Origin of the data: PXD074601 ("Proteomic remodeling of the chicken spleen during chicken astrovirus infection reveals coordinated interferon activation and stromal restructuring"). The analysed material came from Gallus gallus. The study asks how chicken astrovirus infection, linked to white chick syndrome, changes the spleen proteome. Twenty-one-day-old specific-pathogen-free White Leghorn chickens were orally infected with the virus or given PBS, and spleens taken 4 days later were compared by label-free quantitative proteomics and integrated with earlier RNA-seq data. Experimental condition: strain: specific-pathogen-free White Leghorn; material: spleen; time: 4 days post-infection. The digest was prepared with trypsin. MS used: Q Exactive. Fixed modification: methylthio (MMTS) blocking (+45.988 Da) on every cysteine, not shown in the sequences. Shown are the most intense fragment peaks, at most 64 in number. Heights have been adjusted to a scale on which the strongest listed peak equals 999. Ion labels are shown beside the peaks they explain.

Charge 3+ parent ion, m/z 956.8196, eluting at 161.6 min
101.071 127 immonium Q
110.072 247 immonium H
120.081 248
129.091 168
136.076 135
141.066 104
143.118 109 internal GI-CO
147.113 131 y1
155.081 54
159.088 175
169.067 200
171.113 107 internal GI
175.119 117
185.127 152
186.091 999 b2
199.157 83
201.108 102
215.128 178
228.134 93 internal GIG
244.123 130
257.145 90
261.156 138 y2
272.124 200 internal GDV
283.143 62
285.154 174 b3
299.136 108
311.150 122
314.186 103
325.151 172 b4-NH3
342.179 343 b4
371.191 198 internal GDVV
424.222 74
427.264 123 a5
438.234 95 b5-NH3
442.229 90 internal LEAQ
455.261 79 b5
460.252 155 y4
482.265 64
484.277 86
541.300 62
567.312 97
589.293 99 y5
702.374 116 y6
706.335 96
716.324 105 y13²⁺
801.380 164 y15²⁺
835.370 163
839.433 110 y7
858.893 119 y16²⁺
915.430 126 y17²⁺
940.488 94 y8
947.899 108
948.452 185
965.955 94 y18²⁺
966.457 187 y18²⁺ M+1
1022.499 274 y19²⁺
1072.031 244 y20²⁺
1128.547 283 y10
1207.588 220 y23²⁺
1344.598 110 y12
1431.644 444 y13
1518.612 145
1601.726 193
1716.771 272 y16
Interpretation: ANVGIGDVVLTIDGISTDGMTHLEAQNK
How sure: almost certain
Modified residues: none; Molecular formula: C121H202N34O44S; Mass error: +1.2 ppm; Share of listed intensity explained: 65%; Backbone bonds with an ion: 20 of 27; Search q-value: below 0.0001